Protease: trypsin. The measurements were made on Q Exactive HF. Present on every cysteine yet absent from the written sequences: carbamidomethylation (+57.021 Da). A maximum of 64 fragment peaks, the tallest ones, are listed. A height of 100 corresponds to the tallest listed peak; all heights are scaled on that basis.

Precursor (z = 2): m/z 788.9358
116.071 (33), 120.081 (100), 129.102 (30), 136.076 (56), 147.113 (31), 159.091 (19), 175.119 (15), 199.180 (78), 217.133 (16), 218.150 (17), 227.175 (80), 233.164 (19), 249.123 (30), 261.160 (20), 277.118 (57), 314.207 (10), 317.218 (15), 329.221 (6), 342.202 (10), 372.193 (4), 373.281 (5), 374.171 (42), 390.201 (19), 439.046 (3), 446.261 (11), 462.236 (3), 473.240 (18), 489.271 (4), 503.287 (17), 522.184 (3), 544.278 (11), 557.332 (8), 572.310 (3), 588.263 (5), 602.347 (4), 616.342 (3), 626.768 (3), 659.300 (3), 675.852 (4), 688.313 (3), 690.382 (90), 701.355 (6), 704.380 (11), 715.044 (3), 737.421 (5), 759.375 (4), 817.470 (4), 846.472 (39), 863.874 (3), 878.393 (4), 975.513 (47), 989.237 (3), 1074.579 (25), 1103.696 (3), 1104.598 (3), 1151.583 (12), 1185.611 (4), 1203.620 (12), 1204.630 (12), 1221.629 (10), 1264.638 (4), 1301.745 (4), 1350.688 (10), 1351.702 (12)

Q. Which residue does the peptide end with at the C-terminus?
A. That is lysine (K).

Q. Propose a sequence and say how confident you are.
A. ILFEVEGVPFDIAK, near certain, 99%

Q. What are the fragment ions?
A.
y1: 147.113
y2: 218.150
y4: 446.261
y6: 690.382
y8: 846.472
y9: 975.513
y10: 1074.579
y11: 1203.620
y12: 1350.688
y12 2+: 675.852
b2: 227.175
b4: 503.287
y1-H2O: 129.102
y3-NH3: 314.207
y11-H2O: 1185.611
a2: 199.180
int LF-CO: 233.164
int FE-CO: 249.123
int LF: 261.160
int FE: 277.118
int LFE-H2O: 372.193
int LFE: 390.201
int PFDI: 473.240
int LFEV: 489.271
int PFDIA: 544.278
Imm-F: 120.081
y11 iso1: 1204.630
y12 iso1: 1351.702

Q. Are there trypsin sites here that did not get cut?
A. None present.

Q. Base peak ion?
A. The peak at m/z 120.081 is the ion Imm-F, which here means the immonium ion of phenylalanine.

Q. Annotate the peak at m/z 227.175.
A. That peak, m/z 227.175, is b2: the first 2 residues (IL), charge 1+.

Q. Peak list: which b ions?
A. b2 and b4.